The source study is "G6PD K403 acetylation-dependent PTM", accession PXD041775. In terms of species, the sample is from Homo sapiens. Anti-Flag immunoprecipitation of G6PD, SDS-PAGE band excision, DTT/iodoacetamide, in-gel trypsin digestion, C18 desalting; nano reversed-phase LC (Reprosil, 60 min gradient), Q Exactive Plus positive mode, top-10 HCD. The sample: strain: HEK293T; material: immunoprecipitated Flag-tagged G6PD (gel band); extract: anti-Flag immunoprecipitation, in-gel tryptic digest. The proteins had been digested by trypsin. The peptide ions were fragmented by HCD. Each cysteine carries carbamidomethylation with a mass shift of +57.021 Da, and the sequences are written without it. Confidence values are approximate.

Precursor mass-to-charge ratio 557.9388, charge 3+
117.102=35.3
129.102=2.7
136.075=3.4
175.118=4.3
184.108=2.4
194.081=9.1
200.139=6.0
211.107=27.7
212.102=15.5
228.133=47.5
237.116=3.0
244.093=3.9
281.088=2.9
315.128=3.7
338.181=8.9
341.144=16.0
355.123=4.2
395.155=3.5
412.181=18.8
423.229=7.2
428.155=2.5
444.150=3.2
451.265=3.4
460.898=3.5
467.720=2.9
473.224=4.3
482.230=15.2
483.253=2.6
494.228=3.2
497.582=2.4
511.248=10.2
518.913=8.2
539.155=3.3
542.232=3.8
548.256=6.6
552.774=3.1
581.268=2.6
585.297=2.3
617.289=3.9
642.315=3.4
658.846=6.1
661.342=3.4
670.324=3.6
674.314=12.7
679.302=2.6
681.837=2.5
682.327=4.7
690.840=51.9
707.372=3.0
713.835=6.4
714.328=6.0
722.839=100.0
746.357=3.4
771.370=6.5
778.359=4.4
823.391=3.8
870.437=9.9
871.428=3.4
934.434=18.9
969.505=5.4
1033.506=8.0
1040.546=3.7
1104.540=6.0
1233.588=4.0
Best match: VQPNEAVYTKM(+15.99)M(+15.99)TK
Assignment confidence: almost certain
Error: -3.7 ppm
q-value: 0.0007
Protein: Glucose-6-phosphate 1-dehydrogenase (G6PD, P11413)
Species: Homo sapiens
Measured neutral mass: 1670.795 Da
Residues the ladder does not order: V1-Q2, M11-K14
Fragment assignments:
117.102=35.3 unknown
129.102=2.7 y1-H2O
136.075=3.4 Imm-Y
175.118=4.3 unknown
184.108=2.4 int PN-CO
194.081=9.1 unknown
200.139=6.0 a2
211.107=27.7 b2-NH3
212.102=15.5 int PN
228.133=47.5 b2
237.116=3.0 unknown
244.093=3.9 int NE
281.088=2.9 unknown
315.128=3.7 int NEA
338.181=8.9 unknown
341.144=16.0 int PNE
355.123=4.2 unknown
395.155=3.5 unknown
412.181=18.8 int PNEA
423.229=7.2 unknown
428.155=2.5 unknown
444.150=3.2 unknown
451.265=3.4 unknown
460.898=3.5 unknown
467.720=2.9 y7++
473.224=4.3 unknown
482.230=15.2 y12+++
483.253=2.6 unknown
494.228=3.2 unknown
497.582=2.4 unknown
511.248=10.2 int PNEAV
518.913=8.2 unknown
539.155=3.3 unknown
542.232=3.8 y4
548.256=6.6 unknown
552.774=3.1 y9++
581.268=2.6 unknown
585.297=2.3 y10-CH4SO++
617.289=3.9 y10++
642.315=3.4 y11-CH4SO++
658.846=6.1 unknown
661.342=3.4 unknown
670.324=3.6 y5
674.314=12.7 y11++
679.302=2.6 unknown
681.837=2.5 unknown
682.327=4.7 unknown
690.840=51.9 y12-CH4SO++
707.372=3.0 y6-CH4SO
713.835=6.4 y12-H2O++
714.328=6.0 y12-NH3++
722.839=100.0 y12++
746.357=3.4 unknown
771.370=6.5 y6
778.359=4.4 y13-NH3++
823.391=3.8 unknown
870.437=9.9 y7-CH4SO
871.428=3.4 unknown
934.434=18.9 y7
969.505=5.4 y8-CH4SO
1033.506=8.0 y8
1040.546=3.7 y9-CH4SO
1104.540=6.0 y9
1233.588=4.0 y10